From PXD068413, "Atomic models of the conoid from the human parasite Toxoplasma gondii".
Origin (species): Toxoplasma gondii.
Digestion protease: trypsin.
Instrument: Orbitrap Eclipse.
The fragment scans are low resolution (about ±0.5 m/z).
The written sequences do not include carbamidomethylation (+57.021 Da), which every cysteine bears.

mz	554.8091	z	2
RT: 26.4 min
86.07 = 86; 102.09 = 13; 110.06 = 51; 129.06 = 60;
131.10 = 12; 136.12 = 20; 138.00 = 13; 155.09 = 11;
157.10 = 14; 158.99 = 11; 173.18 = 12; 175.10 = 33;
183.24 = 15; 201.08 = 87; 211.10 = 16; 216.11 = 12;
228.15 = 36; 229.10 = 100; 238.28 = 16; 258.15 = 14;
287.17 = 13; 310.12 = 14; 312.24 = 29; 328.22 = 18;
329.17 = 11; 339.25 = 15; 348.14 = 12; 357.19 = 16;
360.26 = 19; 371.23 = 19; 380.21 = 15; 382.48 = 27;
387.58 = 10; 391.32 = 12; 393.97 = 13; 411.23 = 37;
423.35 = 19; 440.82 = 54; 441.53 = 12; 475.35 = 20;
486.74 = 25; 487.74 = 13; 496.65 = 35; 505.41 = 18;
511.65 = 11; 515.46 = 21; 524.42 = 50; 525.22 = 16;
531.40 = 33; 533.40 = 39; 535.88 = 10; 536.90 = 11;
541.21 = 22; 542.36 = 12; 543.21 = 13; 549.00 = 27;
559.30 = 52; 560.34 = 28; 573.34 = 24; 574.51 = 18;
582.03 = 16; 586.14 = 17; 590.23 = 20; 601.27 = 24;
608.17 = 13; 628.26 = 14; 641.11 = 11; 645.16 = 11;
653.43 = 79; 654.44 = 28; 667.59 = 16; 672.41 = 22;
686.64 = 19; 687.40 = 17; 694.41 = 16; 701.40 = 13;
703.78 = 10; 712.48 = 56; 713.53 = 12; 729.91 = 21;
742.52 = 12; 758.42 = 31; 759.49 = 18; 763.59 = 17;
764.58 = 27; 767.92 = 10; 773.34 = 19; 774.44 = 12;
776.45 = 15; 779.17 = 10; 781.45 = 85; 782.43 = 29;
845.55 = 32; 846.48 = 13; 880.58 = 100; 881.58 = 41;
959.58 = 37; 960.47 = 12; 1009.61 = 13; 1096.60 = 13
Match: VEVQEIVHR
ID confidence: 99%
Modifications: none | Formula: C48H81N15O15 | Calculated monoisotopic mass: 1107.6037 Da | Explained intensity: 40% | Cleavages seen: 8 of 8 | Protein match: Alveolin domain containing intermediate filament IMC13 (ALV8, A0A125YG72) | Protein positions: 104-112 | Organism: Toxoplasma gondii | Measured neutral mass: 1107.604 Da | Order not fixed by the main ion series: none
Peak assignments: 86.07: imm. L/I | 110.06: imm. H | 157.10: y1-H2O | 175.10: y1 | 201.08: a2 | 211.10: b2-H2O | 229.10: b2 | 310.12: b3-H2O | 312.24: y2 | 328.22: b3 | 391.32: y6^2 | 411.23: y3 | 440.82: y7^2 | 505.41: y8^2 | 524.42: y4 | 653.43: y5 | 654.44: y5 isotope | 781.45: y6 | 782.43: y6 isotope | 880.58: y7 | 881.58: y7 isotope | 1009.61: y8